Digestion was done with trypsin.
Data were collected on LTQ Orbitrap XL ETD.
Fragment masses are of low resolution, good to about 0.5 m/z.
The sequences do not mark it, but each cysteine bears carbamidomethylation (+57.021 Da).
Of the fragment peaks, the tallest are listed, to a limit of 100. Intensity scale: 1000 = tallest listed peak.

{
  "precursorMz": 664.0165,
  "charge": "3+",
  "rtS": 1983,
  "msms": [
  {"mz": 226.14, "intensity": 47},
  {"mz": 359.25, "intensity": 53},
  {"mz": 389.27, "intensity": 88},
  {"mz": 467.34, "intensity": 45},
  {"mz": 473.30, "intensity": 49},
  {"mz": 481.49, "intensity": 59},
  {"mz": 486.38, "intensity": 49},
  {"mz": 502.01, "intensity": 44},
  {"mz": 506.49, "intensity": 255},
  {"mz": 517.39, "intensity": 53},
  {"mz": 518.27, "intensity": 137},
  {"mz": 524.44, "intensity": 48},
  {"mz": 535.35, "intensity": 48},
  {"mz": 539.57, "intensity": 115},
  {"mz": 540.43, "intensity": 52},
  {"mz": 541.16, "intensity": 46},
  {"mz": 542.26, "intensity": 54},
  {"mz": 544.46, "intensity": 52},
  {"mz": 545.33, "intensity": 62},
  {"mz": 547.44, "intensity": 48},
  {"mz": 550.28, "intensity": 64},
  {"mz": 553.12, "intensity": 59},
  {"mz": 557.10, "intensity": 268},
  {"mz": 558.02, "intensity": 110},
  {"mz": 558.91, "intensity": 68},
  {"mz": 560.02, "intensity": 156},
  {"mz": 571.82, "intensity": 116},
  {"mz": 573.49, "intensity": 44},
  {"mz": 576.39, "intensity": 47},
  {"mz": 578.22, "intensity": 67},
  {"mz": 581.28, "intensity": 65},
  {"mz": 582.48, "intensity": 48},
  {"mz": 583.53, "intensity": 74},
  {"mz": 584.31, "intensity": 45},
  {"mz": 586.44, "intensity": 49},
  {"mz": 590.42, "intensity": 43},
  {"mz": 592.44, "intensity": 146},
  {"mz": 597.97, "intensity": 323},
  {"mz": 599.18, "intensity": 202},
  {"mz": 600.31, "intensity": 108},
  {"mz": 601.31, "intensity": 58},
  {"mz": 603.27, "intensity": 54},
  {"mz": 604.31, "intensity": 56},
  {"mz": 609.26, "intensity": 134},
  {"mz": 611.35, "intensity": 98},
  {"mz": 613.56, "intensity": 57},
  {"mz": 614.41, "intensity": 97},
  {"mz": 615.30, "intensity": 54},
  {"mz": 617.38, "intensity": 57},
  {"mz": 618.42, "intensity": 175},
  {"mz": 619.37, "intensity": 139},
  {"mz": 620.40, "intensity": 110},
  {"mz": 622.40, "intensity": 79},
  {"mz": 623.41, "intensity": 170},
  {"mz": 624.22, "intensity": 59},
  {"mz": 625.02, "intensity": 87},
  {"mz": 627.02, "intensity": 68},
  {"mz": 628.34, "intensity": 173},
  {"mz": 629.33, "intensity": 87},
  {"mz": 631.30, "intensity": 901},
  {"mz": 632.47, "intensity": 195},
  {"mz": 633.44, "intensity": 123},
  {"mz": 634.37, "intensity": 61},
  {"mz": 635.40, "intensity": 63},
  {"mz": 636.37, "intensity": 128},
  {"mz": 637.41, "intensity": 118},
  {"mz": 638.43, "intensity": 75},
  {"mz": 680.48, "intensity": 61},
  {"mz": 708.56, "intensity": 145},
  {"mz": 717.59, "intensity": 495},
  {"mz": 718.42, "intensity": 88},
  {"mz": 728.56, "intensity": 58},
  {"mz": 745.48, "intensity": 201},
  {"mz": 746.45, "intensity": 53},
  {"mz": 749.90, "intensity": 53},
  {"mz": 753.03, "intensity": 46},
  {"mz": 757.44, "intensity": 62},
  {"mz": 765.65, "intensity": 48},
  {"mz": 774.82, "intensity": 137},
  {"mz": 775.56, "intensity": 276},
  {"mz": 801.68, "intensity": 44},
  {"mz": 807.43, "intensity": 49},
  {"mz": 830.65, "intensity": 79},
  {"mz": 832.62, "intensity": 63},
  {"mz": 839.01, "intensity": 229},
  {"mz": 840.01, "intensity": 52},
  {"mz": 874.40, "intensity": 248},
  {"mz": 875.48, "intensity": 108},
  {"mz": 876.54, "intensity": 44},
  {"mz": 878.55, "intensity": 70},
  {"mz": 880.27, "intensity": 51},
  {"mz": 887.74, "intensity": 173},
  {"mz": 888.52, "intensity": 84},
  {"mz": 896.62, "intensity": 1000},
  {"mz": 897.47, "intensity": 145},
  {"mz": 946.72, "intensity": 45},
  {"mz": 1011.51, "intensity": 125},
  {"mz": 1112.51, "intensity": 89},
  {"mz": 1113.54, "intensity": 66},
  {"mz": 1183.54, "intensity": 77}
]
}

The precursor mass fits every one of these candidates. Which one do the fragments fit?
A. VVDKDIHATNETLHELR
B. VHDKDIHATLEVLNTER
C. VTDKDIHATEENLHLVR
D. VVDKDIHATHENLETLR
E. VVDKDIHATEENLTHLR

Candidate D. Matched b and y ions per candidate: 16 for A, 3 for B, 5 for C, 21 for D and 14 for E.

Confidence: 99%
Ion assignments: 389.27 [y3]; 518.27 [y4]; 631.30 [y5]; 745.48 [y6]; 874.40 [y7]; 1011.51 [y8]; 506.49 [y8++]; 1112.51 [y9]; 1183.54 [y10]; 592.44 [y10++]; 717.59 [y12++]; 774.82 [y13++]; 839.01 [y14++]; 896.62 [y15++]; 597.97 [y15+++]; 807.43 [b7]; 878.55 [b8]; 623.41 [b11++]; 680.48 [b12++]; 557.10 [b5 or y9++]; 632.47 [y5 M+1]; 746.45 [y6 M+1]; 875.48 [y7 M+1]; 1113.54 [y9 M+1]